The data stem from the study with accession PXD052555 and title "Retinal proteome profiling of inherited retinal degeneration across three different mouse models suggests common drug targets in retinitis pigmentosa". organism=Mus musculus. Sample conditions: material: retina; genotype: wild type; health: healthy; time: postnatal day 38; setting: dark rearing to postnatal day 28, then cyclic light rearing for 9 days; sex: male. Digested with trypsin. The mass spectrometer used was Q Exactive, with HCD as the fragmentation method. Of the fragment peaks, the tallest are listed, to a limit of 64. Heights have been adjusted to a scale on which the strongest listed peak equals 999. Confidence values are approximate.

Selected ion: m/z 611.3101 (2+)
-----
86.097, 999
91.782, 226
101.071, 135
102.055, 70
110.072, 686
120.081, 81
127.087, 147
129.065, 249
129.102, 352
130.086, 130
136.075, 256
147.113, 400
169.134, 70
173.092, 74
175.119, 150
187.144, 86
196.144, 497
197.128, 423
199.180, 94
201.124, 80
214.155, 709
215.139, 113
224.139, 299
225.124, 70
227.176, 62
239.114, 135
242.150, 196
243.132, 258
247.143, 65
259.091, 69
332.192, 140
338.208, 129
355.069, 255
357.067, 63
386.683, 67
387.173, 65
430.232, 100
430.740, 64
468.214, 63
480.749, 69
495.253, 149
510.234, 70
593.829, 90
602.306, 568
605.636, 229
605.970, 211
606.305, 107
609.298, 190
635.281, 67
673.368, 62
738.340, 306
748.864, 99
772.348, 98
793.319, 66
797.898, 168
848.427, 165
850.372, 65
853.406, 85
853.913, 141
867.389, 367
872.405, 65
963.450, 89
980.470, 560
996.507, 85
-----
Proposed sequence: QILEENYGQK (prob. 99%)
Modifications: none
Formula: C53H84N14O19
Calculated monoisotopic mass: 1220.6037 Da
From protein: Farnesyl pyrophosphate synthase (Fdps, Q920E5)
Residues: 284-293
Residues the ladder does not order: Q1-I2, G8-Q9
Marked peaks:
mz,ion
147.113,y1
332.192,y3
495.253,y4
609.298,y5
738.340,y6
867.389,y7
980.470,y8
242.150,b2
129.102,y1-18
130.086,y1-17
963.450,y8-17
224.139,b2-18
225.124,b2-17
338.208,b3-17
872.405,b7-18
101.071,a1
214.155,a2
602.306,p-18^2
199.180,internal IL-28
215.139,internal LE-28
227.176,internal IL
243.132,internal LE
259.091,internal EE
86.097,imm. L/I
102.055,imm. E
136.075,imm. Y